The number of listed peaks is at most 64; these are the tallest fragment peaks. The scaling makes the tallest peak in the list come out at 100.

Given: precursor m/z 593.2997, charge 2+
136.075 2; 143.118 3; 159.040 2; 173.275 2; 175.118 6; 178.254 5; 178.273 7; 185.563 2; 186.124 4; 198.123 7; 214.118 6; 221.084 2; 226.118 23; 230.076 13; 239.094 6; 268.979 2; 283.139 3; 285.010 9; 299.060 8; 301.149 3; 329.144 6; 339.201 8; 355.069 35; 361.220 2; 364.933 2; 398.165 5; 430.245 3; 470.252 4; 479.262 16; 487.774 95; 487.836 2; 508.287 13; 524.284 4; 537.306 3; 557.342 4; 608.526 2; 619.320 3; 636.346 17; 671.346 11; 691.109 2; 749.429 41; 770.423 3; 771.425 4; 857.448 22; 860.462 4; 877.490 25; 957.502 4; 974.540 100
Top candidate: [Carbamyl]-DAVSVFYVSR
Estimated probability: 35%
Observed mass: 1184.585 Da
Peak identities: 136.075 immonium Y; 159.040 b1; 175.118 y1; 230.076 b2; 301.149 a3; 329.144 b3; 361.220 y3; 398.165 b4-H2O; 470.252 y8-NH3^2+; 524.284 y4; 671.346 y5; 770.423 y6; 857.448 y7

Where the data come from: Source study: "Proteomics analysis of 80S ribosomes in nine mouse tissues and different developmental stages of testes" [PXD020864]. The sample was obtained from Mus musculus. Experimental condition: material: liver; time: adult; extract: 80S ribosome (monosome) proteins. Cleaved with trypsin. Spectra from Orbitrap Fusion Lumos, fragmentation method HCD.